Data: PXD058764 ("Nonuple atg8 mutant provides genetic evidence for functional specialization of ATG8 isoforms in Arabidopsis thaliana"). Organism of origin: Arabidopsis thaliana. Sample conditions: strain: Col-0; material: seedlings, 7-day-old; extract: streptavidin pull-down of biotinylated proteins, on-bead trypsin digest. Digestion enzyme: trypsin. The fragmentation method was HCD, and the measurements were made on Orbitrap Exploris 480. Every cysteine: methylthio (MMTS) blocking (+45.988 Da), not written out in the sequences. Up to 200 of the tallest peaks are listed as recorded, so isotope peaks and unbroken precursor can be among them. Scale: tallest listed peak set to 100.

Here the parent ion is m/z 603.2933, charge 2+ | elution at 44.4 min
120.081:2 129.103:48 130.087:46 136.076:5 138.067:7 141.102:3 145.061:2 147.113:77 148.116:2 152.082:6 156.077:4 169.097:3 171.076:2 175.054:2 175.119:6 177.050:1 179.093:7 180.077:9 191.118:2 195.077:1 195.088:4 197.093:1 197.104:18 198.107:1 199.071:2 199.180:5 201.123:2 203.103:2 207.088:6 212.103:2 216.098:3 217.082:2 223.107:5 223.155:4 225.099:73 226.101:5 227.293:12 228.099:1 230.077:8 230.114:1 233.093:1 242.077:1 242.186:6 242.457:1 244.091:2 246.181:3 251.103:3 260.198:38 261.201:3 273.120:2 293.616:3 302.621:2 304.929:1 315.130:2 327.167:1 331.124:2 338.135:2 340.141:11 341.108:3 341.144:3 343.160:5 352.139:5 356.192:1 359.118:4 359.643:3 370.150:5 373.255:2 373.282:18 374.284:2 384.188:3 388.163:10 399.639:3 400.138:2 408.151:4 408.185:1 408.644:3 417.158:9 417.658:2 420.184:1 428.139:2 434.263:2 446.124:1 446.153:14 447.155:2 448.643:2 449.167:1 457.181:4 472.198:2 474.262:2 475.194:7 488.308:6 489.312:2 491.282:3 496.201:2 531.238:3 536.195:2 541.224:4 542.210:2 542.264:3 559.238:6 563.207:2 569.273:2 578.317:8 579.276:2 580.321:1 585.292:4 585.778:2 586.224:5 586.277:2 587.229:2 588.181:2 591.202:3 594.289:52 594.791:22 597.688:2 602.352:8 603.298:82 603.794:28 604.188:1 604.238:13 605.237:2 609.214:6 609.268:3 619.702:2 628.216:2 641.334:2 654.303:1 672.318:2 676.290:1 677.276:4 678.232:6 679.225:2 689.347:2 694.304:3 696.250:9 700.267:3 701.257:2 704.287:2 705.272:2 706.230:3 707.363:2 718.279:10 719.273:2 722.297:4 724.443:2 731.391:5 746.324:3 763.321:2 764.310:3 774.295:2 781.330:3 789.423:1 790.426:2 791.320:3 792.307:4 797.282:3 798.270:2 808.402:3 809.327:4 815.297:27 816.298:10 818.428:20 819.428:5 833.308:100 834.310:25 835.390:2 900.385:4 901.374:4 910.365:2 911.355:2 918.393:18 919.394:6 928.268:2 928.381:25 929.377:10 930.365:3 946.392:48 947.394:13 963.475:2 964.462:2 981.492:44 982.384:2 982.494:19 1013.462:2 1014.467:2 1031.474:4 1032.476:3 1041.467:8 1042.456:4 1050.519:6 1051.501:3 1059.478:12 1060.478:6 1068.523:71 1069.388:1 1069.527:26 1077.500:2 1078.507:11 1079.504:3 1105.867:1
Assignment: HSYSENDLLK (confidence 99%)
Modified residues: none | Chemical formula: C52H80N14O19 | Monoisotopic mass: 1204.5724 Da | Precursor error: -0.3 ppm | Intensity explained: 74% | Bond coverage: 9 of 9 | Observed mass: 1204.572 Da
Peak identities: 833.308 b7, 603.298 precursor++, 147.113 y1, 225.099 b2, 1068.523 y9, 594.289 precursor-H2O++, 129.103 y1-H2O, 946.392 b8, 130.087 y1-NH3, 981.492 y8, 260.198 y2, 815.297 b7-H2O, 1069.527 y9 isotope, 928.381 b8-H2O, 834.310 b7 isotope, 594.791 precursor-H2O++ isotope, 818.428 y7, 982.494 y8 isotope, 373.282 y3, 197.104 a2, 918.393 a8, 446.153 internal SEND, 947.394 b8 isotope, 1059.478 b9, 816.298 b7-H2O isotope, 718.279 b6, 388.163 b3, 929.377 b8-H2O isotope, 417.158 b7++, 1041.467 b9-H2O, 230.077 internal ND, 475.194 b4, 1060.478 b9 isotope, 1050.519 y9-H2O, 207.088 b2-H2O, 919.394 a8 isotope, 242.186 y2-H2O, 488.308 y4, 343.160 internal NDL, 731.391 y6, 226.101 b2 isotope, 136.076 Imm-Y, 819.428 y7 isotope, 223.107 internal SY-CO, 370.150 b3-H2O, 586.224 b5-H2O, 1042.456 b9-NH3, 457.181 b4-H2O, 408.151 b7-H2O++, 359.118 internal END, 1051.501 y9-NH3, 261.201 y2 isotope, 359.643 b6++, 408.644 b7-NH3++, 216.098 internal EN-CO, 251.103 internal SY, 341.108 internal END-H2O, 293.616 b5-H2O++, 700.267 b6-H2O, 374.284 y3 isotope, 148.116 y1 isotope, 331.124 internal SEN, 302.621 b5++, 701.257 b6-NH3, 199.071 internal SE-H2O, 447.155 internal SEND isotope, 417.658 b7++ isotope, 217.082 internal SE, 489.312 y4 isotope, 963.475 y8-H2O, 244.091 internal EN, 587.229 b5-H2O isotope, 964.462 y8-NH3, 338.135 internal SYS, 198.107 a2 isotope, 233.093 internal SY-H2O